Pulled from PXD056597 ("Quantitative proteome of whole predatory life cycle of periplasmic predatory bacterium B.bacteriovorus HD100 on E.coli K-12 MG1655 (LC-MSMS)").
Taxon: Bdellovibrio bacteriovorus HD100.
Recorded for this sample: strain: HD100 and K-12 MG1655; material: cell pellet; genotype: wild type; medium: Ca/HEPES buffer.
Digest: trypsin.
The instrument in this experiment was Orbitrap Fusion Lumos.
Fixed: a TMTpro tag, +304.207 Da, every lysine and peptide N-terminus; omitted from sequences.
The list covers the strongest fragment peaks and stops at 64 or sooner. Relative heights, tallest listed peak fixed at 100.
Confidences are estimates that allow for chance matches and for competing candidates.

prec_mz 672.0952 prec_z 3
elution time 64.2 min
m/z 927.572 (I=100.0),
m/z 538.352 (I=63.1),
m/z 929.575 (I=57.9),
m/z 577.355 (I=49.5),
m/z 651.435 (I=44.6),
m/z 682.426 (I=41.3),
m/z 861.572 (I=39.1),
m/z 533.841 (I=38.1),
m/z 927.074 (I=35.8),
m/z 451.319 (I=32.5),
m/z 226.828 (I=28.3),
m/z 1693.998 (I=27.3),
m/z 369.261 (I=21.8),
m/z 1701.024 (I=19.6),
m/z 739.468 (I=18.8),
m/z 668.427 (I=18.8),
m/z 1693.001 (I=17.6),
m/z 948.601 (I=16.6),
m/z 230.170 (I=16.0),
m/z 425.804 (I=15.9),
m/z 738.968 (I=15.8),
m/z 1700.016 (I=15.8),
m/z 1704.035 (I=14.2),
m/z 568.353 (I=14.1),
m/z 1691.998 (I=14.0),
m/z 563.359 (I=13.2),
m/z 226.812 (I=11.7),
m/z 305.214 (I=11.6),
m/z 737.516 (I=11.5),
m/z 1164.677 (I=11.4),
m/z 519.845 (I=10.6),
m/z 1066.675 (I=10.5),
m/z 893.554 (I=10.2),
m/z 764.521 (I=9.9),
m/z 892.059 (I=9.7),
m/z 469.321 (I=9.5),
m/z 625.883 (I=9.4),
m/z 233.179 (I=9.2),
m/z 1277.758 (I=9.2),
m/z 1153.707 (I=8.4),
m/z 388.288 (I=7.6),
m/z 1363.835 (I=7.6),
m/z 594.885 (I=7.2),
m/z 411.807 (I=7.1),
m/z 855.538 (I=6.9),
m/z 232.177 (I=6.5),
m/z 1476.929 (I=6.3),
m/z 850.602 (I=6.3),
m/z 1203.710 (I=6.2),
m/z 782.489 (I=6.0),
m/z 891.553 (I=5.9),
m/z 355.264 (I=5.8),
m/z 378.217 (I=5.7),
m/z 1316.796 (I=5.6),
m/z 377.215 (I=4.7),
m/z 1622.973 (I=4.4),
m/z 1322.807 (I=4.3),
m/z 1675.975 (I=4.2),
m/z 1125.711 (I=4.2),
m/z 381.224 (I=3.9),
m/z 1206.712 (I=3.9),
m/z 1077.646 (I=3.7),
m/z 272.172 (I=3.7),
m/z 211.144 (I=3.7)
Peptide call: KISESPLLSK 99%
Mods: only the fixed ones
Molecular formula: C73[13C]21H163N15[15N]6O25
Calculated mass: 2013.2656 Da
Error: -0.9 ppm
Intensity explained: 51%
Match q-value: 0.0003
Protein's organism: Bdellovibrio bacteriovorus
Neutral mass: 2013.264 Da
What each peak is: 211.144 -> PL internal | 305.214 -> cleaved tag | 369.261 -> b1++ | 425.804 -> b2++ | 451.319 -> y1 | 469.321 -> b3++ | 533.841 -> b4++ | 538.352 -> y2 | 568.353 -> b5-H2O++ | 577.355 -> b5++ | 625.883 -> b6++ | 651.435 -> y3 | 682.426 -> b7++ | 737.516 -> b1 | 738.968 -> b8++ | 739.468 -> b8++ M+1 | 764.521 -> y4 | 782.489 -> b9++ | 850.602 -> b2 | 861.572 -> y5 | 948.601 -> y6 | 1066.675 -> b4 | 1077.646 -> y7 | 1125.711 -> a5 | 1153.707 -> b5 | 1164.677 -> y8 | 1277.758 -> y9 | 1363.835 -> b7 | 1476.929 -> b8